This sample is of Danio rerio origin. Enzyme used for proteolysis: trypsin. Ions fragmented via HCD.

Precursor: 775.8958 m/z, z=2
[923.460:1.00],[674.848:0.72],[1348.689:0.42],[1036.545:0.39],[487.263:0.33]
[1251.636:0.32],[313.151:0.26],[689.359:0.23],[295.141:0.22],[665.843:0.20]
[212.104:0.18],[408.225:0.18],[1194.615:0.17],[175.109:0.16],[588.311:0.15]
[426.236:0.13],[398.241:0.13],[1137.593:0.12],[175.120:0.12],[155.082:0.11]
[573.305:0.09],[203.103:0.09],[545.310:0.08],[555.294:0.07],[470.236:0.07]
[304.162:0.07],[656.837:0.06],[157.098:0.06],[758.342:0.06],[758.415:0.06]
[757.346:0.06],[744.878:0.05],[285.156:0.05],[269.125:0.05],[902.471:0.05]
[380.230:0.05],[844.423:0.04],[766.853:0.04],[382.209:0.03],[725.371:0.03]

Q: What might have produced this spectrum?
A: {"TTPGGTLFSTTPGGTR": 0.99}

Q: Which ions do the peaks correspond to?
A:
  155.08 int(PG)
  175.11 a2
  175.12 y1
  203.10 b2
  212.10 int(PGG)
  313.15 int(TPGG)
  426.24 int(PGGTL)
  470.24 y5-NH3
  487.26 y5
  573.31 int(PGGTLF)
  588.31 y6
  665.84 y14-H2O++
  674.85 y14++
  689.36 y7
  725.37 y15++
  844.42 b9-H2O
  923.46 y9
  1036.55 y10
  1137.59 y11
  1194.62 y12
  1251.64 y13
  1348.69 y14

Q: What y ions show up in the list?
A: y1, y5, y6, y7, y9, y10, y11, y12, y13, y14 and y15.

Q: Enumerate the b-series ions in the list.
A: b2.

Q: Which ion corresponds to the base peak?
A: Peak at m/z 923.460, assigned y9: the last 9 residues (FSTTPGGTR), charge 1+.